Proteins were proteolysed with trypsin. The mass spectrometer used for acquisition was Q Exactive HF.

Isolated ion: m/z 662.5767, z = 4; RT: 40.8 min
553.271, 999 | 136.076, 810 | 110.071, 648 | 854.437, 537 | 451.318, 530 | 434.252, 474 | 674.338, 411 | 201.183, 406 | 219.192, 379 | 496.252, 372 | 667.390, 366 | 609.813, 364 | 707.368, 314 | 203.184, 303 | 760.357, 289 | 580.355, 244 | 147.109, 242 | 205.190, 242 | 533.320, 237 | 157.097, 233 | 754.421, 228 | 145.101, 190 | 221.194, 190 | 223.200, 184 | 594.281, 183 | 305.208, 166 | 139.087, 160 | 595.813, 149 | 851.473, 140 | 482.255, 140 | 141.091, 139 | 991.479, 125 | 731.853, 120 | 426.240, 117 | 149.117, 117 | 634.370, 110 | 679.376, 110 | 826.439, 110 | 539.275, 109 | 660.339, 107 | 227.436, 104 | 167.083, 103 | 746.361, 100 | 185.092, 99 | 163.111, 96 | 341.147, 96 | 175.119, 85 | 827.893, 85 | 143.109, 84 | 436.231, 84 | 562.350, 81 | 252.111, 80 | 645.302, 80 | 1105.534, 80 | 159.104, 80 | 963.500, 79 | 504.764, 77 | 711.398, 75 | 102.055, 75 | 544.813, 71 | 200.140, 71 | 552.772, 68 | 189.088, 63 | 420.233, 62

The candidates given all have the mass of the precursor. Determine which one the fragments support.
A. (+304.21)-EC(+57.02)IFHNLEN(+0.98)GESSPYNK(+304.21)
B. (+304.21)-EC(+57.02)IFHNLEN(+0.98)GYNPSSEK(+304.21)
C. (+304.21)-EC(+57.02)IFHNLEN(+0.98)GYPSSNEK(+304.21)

Best fit: B
Matches among the b and y ions: 13 for A, 18 for B and 14 for C.

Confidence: highly likely
Ions assigned: 451.318 [y_1 +K(+304.21)]; 580.355 [y_2 +E]; 667.390 [y_3 +S]; 754.421 [y_4 +S]; 851.473 [y_5 +P]; 426.240 [y_5²⁺]; 434.252 [b_1 +(+304.21)-E]; 594.281 [b_2 +C(+57.02)]; 707.368 [b_3 +I]; 854.437 [b_4 +F]; 991.479 [b_5 +H]; 496.252 [b_5²⁺]; 1105.534 [b_6 +N]; 553.271 [b_6²⁺]; 609.813 [b_7²⁺ +L]; 674.338 [b_8²⁺ +E]; 731.853 [b_9²⁺ +N(+0.98)]; 760.357 [b_10²⁺ +G]; 562.350 [y_2-H2O]; 679.376 [a_3]; 826.439 [a_4]; 963.500 [a_5]; 157.097 [PS-CO internal]; 167.083 [PS-H2O internal]; 185.092 [PS internal]; 102.055 [imm. E]; 110.071 [imm. H]; 136.076 [imm. Y]